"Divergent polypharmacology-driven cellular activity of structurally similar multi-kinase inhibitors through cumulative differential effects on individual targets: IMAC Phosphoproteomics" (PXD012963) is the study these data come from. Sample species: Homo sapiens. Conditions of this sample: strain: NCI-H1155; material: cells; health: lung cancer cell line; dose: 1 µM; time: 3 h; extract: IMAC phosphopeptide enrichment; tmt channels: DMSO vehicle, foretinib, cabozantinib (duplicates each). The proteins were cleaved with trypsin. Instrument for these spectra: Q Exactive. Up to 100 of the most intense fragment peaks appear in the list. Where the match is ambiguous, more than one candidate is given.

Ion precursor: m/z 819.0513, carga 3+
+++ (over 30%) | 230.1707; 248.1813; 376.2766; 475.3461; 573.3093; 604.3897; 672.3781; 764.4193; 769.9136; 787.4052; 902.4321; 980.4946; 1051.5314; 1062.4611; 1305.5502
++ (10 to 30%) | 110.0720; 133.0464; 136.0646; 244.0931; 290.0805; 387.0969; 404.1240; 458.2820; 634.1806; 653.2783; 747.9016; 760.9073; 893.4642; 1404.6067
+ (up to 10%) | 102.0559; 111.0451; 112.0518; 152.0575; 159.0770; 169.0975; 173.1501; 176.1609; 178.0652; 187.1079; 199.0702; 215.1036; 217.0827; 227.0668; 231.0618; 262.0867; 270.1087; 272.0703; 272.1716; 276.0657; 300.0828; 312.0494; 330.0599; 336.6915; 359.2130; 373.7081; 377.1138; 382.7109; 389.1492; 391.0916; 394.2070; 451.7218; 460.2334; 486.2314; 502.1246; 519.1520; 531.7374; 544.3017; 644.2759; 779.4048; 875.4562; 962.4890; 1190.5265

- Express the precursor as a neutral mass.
  The calculation (m/z − 1.00728) × 3 returns 2454.132 Da.

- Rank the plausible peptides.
  (+229.16)-EVDVDDC(+57.02)QDVASEC(+57.02)EVK(+229.16), 99%

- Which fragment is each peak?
  immonium E at 102.06 | internal AS at 159.08 | internal VD-CO at 187.11 | internal SE-H2O at 199.07 | internal VD at 215.10 | internal SE at 217.08 | intact tag at 230.17 | internal DD at 231.06 | internal QD at 244.09 | internal EC(+57.02)-CO at 262.09 | internal EC(+57.02)-H2O at 272.07 | internal DC(+57.02) at 276.07 | internal EC(+57.02) at 290.08 | b_1 at 359.21 | y_4-H2O++ at 373.71 | y_1 at 376.28 | internal SEC(+57.02) at 377.11 | y_4++ at 382.71 | internal C(+57.02)EV at 389.15 | internal DDC(+57.02) at 391.09 | internal DC(+57.02)Q at 404.12 | b_2 at 458.28 | y_2 at 475.35 | internal DDC(+57.02)Q at 519.15 | b_3 at 573.31 | y_3 at 604.39 | b_4 at 672.38 | y_4 at 764.42 | b_5 at 787.41 | y_5-H2O at 875.46 | y_5 at 893.46 | b_6 at 902.43 | y_6-H2O at 962.49 | y_6 at 980.49 | y_7 at 1051.53 | b_7 at 1062.46 | b_8 at 1190.53 | b_9 at 1305.55 | b_10 at 1404.61

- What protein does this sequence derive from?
  Thioredoxin (TXN, P10599), residues 56 to 72.

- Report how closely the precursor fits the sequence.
  The m/z calculates to 819.0505, so the error is +1.0 ppm.

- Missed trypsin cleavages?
  It has none.